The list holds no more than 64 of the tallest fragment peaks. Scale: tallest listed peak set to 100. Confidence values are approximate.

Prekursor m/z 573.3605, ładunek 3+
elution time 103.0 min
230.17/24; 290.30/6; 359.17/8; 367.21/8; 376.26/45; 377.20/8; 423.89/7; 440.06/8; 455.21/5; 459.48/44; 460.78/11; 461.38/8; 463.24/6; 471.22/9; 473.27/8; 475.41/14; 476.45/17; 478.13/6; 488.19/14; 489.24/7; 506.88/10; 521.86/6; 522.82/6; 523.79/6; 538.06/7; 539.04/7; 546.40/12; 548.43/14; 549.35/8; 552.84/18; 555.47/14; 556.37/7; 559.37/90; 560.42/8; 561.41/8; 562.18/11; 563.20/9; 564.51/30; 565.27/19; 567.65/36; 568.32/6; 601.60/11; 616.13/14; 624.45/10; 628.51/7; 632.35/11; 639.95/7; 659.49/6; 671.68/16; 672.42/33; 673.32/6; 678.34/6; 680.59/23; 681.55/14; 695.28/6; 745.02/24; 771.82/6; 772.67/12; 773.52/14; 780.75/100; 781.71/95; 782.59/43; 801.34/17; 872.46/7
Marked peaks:
| m/z | ion |
|---|---|
| 359.17 | b1 |
| 376.26 | y1 |
| 377.20 | y1 13C |
| 423.89 | y3 2+ |
| 459.48 | y4 2+ |
| 488.19 | b2 |
| 559.37 | y6 2+ |
| 567.65 | prec-H2O 3+ |
| 616.13 | y7 2+ |
| 680.59 | y8 2+ |
| 801.34 | b5 |
| 872.46 | b6 |
Ranking: {"(+229.16)-EELAEALK(+229.16)K(+229.16)": "99%"}
Modified residues: a TMT 6/10/11-plex tag on the N-terminus, a TMT 6/10/11-plex tag on K8 and a TMT 6/10/11-plex tag on K9
Chemical formula: C69[13C]12H139N14[15N]3O22
Monoisotopic mass: 1717.0594 Da
Bonds covered: 6 of 8
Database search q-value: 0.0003
Species: Homo sapiens
Observed mass: 1717.060 Da

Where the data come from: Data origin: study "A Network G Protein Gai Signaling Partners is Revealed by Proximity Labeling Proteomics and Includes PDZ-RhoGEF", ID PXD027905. Organism(s): Homo sapiens. The study used BioID2 proximity labeling in intact cells to find proteins that selectively interact with the GTP-bound (active) form of Gαi1. Biotinylated proteins from cells expressing BioID2-tagged Gαi1 constructs, including a constitutively active mutant, were compared by TMT 10-plex quantitative proteomics. All conditions are multiplexed in one pooled, fractionated sample. Protease used: trypsin. Fragmentation: CID; instrument: Orbitrap Fusion. MS2 resolution: low (0.5 m/z tolerance).